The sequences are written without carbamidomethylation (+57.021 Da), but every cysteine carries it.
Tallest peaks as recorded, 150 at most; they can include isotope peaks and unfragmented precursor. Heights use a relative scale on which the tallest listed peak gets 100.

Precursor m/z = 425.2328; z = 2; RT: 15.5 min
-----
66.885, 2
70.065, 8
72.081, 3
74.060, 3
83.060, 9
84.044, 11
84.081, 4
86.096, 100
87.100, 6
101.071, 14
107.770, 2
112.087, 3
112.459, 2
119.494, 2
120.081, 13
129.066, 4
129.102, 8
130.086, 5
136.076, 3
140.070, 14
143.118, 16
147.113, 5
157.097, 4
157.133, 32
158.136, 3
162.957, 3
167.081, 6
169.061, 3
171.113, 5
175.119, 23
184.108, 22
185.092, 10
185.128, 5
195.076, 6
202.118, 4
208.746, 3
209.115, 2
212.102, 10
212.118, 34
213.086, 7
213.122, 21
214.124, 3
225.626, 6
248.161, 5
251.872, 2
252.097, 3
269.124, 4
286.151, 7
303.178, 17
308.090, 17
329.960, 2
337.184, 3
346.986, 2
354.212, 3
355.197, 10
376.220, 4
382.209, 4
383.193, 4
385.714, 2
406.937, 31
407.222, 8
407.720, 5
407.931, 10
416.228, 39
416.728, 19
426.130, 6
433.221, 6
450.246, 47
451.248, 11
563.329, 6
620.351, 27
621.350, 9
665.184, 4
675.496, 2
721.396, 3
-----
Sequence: QTGLFQR
ID confidence: confident
Mods: none
Theoretical neutral mass: 848.4505 Da
Precursor mass error: +0.7 ppm
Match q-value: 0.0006
Peak annotations: 74.060 [Imm-T] | 84.044 [Imm-Q-NH3] | 86.096 [Imm-L/I] | 87.100 [Imm-L/I M+1] | 101.071 [a1] | 112.087 [Imm-R-NH3] | 120.081 [Imm-F] | 143.118 [int. GL-CO] | 171.113 [int. GL] | 175.119 [y1] | 202.118 [a2] | 212.102 [b2-H2O] | 213.086 [b2-NH3] | 269.124 [b3-H2O] | 286.151 [y2-NH3] | 303.178 [y2] | 382.209 [b4-H2O] | 383.193 [b4-NH3] | 416.228 [precursor-H2O^2] | 416.728 [precursor-H2O^2 M+1] | 433.221 [y3-NH3] | 450.246 [y3] | 451.248 [y3 M+1] | 563.329 [y4] | 620.351 [y5] | 621.350 [y5 M+1] | 721.396 [y6]

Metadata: Apoplastic fluid or o-chlorophenol-extracted culture medium proteins (or gel pieces) reduced with TCEP, alkylated, Lys-C/trypsin digested, C18 desalted; flagellin digests extracted without trypsin. Nano-LC C18, Q Exactive DDA, HCD top10. Sample conditions: organism: Arabidopsis thaliana; strain: Columbia; material: native 2D gel piece of submerged culture medium; genotype: wild type; medium: B5 liquid medium with 1% sucrose; extract: in-gel Lys-C/trypsin digest. Proteolysis was carried out with trypsin. These are HCD spectra acquired on Q Exactive.